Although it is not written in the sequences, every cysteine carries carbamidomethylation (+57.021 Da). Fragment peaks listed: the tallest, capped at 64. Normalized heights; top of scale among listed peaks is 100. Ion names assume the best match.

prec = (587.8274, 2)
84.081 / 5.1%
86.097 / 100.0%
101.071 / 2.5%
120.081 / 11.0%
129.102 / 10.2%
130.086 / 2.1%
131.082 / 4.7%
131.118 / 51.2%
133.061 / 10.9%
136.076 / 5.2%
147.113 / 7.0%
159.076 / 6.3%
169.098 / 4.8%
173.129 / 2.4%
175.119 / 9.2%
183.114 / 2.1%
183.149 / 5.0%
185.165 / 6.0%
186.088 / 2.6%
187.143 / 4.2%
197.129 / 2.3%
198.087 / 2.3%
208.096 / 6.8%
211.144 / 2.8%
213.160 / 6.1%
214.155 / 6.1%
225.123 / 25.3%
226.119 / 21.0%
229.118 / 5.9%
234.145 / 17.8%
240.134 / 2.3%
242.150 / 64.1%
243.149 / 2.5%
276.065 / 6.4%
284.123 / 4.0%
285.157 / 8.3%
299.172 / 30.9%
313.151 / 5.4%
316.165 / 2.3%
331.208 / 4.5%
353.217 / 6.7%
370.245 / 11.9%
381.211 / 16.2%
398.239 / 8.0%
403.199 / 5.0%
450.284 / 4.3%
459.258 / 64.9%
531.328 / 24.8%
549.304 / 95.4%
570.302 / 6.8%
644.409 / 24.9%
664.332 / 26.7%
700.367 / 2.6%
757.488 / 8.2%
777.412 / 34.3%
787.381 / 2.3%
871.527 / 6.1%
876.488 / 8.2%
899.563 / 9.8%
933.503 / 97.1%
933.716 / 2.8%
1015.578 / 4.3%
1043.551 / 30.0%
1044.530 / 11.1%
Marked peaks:
mz,ion
147.113,y1 +K
234.145,y2 +S
381.211,y3 +F
549.304,y5 +PA
664.332,y6 +D
777.412,y7 +I
876.488,y8 +V
933.503,y9 +G
242.150,b2 +LQ
299.172,b3 +G
398.239,b4 +V
129.102,y1-H2O
130.086,y1-NH3
1043.551,y10-H2O
1044.530,y10-NH3
225.123,b2-NH3
214.155,a2
370.245,a4
169.098,int. PA
185.165,int. VI-CO
186.088,int. QG
213.160,int. VI
229.118,int. ID
284.123,int. DPA
285.157,int. QGV
316.165,int. PAF
403.199,int. PAFS
84.081,Imm-K-NH3
86.097,Imm-L/I
101.071,Imm-Q
120.081,Imm-F
Assignment: LQGVIDPAFSK - firm, 99%
PTMs: none
Molecular formula: C54H87N13O16
Mass error: +0.7 ppm
Matched intensity: 67%
Bond coverage: 8 of 10
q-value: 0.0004
Neutral mass: 1173.640 Da

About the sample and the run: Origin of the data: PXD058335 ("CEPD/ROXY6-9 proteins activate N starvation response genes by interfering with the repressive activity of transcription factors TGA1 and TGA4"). This one is from Arabidopsis thaliana. Experimental condition: strain: Col-0; material: root; treatment: biotin 150 µM, 1 h; extract: streptavidin pull-down of biotinylated proteins. The proteins underwent trypsin digestion. Run on Q Exactive HF. Fragment peaks have been charge-reduced to 1+ wherever their charge could be determined.